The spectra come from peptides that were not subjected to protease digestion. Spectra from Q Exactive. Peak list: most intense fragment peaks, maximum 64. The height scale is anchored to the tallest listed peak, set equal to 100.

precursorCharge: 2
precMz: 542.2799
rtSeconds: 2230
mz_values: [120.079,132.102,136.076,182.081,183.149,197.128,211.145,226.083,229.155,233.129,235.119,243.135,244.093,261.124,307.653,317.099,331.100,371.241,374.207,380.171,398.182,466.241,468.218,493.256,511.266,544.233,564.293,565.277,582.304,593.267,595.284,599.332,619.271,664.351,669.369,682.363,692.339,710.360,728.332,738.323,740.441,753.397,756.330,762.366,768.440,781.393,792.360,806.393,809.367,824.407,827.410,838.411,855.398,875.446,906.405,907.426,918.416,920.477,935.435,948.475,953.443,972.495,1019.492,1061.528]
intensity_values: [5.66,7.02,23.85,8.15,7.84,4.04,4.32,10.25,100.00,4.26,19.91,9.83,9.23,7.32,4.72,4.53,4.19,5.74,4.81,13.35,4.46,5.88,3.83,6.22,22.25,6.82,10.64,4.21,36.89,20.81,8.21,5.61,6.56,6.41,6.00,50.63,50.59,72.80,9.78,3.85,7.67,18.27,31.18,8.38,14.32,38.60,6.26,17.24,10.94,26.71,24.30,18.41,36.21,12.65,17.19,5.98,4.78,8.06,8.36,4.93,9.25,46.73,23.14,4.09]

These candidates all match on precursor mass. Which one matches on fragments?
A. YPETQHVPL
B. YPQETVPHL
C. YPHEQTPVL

Candidate A: YPETQHVPL. Count the b and y ions that match: 7 for A, 4 for B and 5 for C.

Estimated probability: 99%
Peak identities: 229.155 is y2; 692.339 is int PETQHV; 855.398 is b7; 756.330 is b6; 827.410 is a7; 136.076 is Imm-Y; 593.267 is int PETQH; 728.332 is a6; 920.477 is y8; 261.124 is b2; 132.102 is y1; 619.271 is b5; 466.241 is int TQHV; 211.145 is y2-18; 233.129 is a2; 738.323 is b6-18; 468.218 is b8-17(2+)
Probable co-eluting peptide: HPYLAQNEL (2+, m/z 542.78): 235.119 is b2; 398.182 is b3; 511.266 is b4; 582.304 is b5; 710.360 is b6; 824.407 is b7; 953.443 is b8